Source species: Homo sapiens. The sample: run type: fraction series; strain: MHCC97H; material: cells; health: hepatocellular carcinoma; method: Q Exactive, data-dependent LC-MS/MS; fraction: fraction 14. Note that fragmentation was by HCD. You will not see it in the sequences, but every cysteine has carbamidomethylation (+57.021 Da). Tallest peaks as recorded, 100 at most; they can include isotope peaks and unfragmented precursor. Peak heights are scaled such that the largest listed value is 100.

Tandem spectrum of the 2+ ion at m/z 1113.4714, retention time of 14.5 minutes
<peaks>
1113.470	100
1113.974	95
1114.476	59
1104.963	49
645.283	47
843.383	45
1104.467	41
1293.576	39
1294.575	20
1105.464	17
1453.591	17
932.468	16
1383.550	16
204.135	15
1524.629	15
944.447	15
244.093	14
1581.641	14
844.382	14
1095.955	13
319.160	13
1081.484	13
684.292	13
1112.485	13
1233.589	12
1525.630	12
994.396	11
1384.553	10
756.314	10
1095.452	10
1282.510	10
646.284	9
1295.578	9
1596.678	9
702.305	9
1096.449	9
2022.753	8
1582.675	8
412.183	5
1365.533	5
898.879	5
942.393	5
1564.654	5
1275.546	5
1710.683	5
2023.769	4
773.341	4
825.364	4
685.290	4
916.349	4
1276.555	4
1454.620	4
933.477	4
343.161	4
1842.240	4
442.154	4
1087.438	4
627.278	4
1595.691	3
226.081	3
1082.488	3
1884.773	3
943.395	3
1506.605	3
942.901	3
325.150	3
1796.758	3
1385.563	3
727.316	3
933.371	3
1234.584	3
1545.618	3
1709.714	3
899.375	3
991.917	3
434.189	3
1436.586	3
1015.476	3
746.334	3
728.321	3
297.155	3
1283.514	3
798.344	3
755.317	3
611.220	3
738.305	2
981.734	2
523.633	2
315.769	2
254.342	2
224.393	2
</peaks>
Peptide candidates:
1. ENVSSNAACPDHTPTPNDDGK | very strong, 99%
Theoretical neutral mass: 2224.9291 Da | Precursor error: -0.4 ppm | Species: Homo sapiens | Measured neutral mass: 2224.928 Da | Order taken from the database: E1-N2, P10-D11, P16-N17, G20-K21
Ions assigned: 1113.470 prec^2, 1113.974 prec^2 isotope, 1114.476 prec^2 2nd isotope, 1104.963 prec-H2O^2 isotope, 645.283 y6, 843.383 y8, 1104.467 prec-H2O^2, 1293.576 y12, 1294.575 y12 isotope, 1105.464 prec-H2O^2 2nd isotope, 1453.591 y13, 1383.550 b13, 204.135 y2, 1524.629 y14, 944.447 y9, 244.093 b2, 1581.641 b15, 844.382 y8 isotope, 319.160 y3, 1081.484 y10, 684.292 b7-H2O, 1525.630 y14 isotope, 1384.553 b13 isotope, 756.314 b8-NH3, 1282.510 b12, 646.284 y6 isotope, 1295.578 y12 2nd isotope, 702.305 b7, 412.183 b4-H2O, 1365.533 b13-H2O, 898.879 y17^2, 942.393 y18^2, 1564.654 b15-NH3, 1275.546 y12-H2O, 773.341 b8, 825.364 y8-H2O, 685.290 b7-H2O isotope, 916.349 b9-NH3, 1276.555 y12-H2O isotope, 343.161 b3, 442.154 PNDD internal, 627.278 y6-H2O, 1595.691 y15, 226.081 b2-H2O, 1082.488 y10 isotope, 943.395 y18^2 2nd isotope, 1506.605 y14-H2O, 942.901 y18^2 isotope, 325.150 b3-H2O, 1796.758 y17, 1385.563 b13 2nd isotope, 727.316 y13^2, 933.371 b9, 1709.714 y16, 899.375 y17^2 isotope, 991.917 y19^2, 434.189 y4, 1436.586 y13-NH3, 746.334 y7, 1283.514 b12 isotope, 798.344 y15^2, 755.317 b8-H2O